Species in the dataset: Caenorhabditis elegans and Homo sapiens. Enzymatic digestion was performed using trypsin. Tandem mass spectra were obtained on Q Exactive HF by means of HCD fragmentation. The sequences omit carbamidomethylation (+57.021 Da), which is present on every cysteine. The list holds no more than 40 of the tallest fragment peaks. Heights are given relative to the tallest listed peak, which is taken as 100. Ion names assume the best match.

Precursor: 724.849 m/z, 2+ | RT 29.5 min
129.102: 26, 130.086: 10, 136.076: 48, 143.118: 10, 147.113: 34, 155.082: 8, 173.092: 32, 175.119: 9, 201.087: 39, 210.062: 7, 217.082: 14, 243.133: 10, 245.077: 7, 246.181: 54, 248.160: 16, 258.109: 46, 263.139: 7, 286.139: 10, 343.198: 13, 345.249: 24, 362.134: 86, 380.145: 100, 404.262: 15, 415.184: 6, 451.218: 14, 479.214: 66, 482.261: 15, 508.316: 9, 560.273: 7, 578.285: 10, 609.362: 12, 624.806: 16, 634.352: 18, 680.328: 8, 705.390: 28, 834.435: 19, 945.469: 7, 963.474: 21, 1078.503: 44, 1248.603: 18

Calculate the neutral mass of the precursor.
Subtract 1.00728 from the m/z and multiply the result by 2: 1447.683 Da.

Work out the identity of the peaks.
  129.102 y1-H2O
  130.086 y1-NH3
  147.113 y1
  173.092 a2
  201.087 b2
  258.109 b3
  286.139 internal GLD
  404.262 y3
  415.184 internal EGLD
  624.806 y11++
  634.352 y5
  680.328 y12-H2O++
  705.390 y6
  834.435 y7
  945.469 y8-H2O
  963.474 y8
  1078.503 y9
  1248.603 y11

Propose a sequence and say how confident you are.
AEGLDEEATETRK - 99%

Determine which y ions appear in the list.
y1, y3, y5, y6, y7, y8, y9 and y11.

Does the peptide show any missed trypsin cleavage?
1; cleavage was missed after R12.